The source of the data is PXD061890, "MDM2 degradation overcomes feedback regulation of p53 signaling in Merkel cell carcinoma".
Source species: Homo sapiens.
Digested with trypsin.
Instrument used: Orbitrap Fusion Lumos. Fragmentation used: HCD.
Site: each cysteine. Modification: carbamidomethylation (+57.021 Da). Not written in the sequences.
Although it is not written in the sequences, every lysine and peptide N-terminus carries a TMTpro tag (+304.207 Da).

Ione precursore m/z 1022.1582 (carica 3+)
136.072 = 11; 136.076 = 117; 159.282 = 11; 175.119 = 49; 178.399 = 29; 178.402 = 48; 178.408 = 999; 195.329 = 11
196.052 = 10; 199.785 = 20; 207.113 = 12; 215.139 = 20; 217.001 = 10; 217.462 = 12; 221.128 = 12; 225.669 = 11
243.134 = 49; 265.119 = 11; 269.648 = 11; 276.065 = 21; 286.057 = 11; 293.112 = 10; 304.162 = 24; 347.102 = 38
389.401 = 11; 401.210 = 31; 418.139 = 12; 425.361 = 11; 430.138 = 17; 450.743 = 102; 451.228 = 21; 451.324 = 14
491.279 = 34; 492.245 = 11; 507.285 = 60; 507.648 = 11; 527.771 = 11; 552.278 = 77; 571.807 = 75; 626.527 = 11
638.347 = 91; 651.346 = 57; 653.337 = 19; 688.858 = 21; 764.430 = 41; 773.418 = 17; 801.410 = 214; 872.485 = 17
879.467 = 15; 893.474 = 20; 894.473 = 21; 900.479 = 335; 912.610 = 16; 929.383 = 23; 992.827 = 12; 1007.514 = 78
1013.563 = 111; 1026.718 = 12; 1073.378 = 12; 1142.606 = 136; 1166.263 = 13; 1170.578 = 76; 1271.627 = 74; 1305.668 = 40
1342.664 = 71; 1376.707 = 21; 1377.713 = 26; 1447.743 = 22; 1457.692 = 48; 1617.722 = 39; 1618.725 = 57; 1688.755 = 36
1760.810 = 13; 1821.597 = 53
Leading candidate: GEFYVIEYAACDATYNEIVTFER 0.99
Formula: C133[13C]7H203N29[15N]2O44S; Backbone bonds with an ion: 21 of 22; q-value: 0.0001; Neutral mass: 3063.453 Da
Interpreted peaks:
- b5+, 900.479
- b4+, 801.410
- b7+, 1142.606
- imm(Y), 136.076
- b6+, 1013.563
- b3+, 638.347
- y8+, 1007.514
- y4+, 552.278
- y9+, 1170.578
- y10+, 1271.627
- y11+, 1342.664
- y13+ isotope, 1618.725
- y5+, 651.346
- int. IE, 243.134
- y1+, 175.119
- y12+, 1457.692
- y6+, 764.430
- b8+, 1305.668
- y13+, 1617.722
- int. ACD, 347.102
- y14+, 1688.755
- b2+, 491.279
- b9+ isotope, 1377.713
- y2+, 304.162
- b10+, 1447.743
- int. CD, 276.065
- b9+, 1376.707
- y3+, 451.228
- y7+ isotope, 894.473
- y7+, 893.474
- int. IE-CO, 215.139
- a4+, 773.418
- a5+, 872.485
- int. AACD, 418.139
- int. TY, 265.119
- int. EY, 293.112